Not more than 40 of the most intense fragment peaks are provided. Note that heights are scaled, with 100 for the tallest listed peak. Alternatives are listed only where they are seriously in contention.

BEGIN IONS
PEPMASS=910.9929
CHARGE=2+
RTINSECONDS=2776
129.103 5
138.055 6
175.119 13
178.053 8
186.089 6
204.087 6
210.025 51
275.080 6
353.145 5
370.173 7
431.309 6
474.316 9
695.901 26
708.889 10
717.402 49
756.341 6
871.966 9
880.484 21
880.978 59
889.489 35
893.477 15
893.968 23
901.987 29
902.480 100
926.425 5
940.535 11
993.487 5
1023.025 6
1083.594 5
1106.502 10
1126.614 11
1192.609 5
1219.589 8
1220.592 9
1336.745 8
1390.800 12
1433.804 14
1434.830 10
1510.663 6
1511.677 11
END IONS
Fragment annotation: 902.48: prec-NH3 2+, 717.40: y11 2+, 901.99: prec-H2O 2+, 1433.80: y11, 175.12: y1, 940.54: y7, 1126.61: y8, 708.89: y11-NH3 2+, 474.32: y3, 1336.75: y10, 370.17: b4-H2O, 186.09: b2
Proposed peptide: QGTTPPIWHLTDK[+43.0058]KR
How sure: 0.45
Other possibilities: QGTTPPIWHLTDKK[+43.0058]R 0.40
Protein match: Double-stranded RNA-specific adenosine deaminase (ADAR, P55265) | Protein's organism: Homo sapiens

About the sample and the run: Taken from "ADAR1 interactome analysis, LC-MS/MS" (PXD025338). The biological source of the sample is Homo sapiens. Transduced HEK-293T cells lysed in 1% NP-40; anti-FLAG or anti-MYC immunoprecipitation, urea wash and 8 M urea elution; LC-MS/MS on Q Exactive, searched as human isoforms database. Conditions of this sample: strain: HEK-293T; material: cells. Digestion enzyme: trypsin. Spectra from Q Exactive, fragmentation method HCD.